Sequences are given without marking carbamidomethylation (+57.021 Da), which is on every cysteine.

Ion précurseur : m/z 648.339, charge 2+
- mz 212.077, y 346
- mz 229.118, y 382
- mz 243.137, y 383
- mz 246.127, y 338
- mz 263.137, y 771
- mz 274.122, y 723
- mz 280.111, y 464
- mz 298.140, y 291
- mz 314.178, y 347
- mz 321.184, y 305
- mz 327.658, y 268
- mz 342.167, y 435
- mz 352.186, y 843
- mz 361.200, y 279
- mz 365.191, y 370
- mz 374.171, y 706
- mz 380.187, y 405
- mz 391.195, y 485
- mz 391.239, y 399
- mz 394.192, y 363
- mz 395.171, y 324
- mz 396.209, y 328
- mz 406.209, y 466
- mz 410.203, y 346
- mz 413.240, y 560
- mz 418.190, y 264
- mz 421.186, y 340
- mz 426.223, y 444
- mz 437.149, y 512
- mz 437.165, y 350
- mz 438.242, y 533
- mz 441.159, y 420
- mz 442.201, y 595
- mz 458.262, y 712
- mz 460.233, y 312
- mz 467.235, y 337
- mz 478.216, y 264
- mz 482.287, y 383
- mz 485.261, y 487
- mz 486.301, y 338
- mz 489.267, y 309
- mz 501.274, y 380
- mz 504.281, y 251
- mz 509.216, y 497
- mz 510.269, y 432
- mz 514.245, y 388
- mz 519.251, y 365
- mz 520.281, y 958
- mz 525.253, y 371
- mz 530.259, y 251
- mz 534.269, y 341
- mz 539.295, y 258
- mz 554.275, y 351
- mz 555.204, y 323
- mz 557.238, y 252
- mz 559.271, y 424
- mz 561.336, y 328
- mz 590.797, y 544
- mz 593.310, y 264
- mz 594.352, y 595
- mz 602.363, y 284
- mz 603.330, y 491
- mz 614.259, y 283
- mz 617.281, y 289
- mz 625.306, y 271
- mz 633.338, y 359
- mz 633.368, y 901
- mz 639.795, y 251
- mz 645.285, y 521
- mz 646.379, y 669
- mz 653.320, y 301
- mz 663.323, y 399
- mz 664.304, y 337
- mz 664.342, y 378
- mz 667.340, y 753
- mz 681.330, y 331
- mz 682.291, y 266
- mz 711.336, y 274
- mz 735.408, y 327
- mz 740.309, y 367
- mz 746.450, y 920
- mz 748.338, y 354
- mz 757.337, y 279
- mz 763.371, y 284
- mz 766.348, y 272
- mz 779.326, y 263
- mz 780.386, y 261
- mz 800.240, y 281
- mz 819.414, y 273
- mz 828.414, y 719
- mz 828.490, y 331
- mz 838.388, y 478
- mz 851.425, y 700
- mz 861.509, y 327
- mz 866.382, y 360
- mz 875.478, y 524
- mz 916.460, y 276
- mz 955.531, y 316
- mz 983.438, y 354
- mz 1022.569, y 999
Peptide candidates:
  ICFELLEMLK (near certain)
Explained intensity: 17% | Backbone bonds with an ion: 6 of 9
Peak annotations:
246.127 a2
274.122 b2
391.239 y3
421.186 b3
438.242 y7^2
520.281 y4
633.368 y5
663.323 b5
746.450 y6
875.478 y7
1022.569 y8

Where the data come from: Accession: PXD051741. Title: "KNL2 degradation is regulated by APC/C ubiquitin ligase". Derived from Arabidopsis thaliana. Sample details: extract: IgG bead affinity purification, in-gel tryptic digest. The proteins were cleaved with trypsin. Measurements were performed with maXis as the instrument.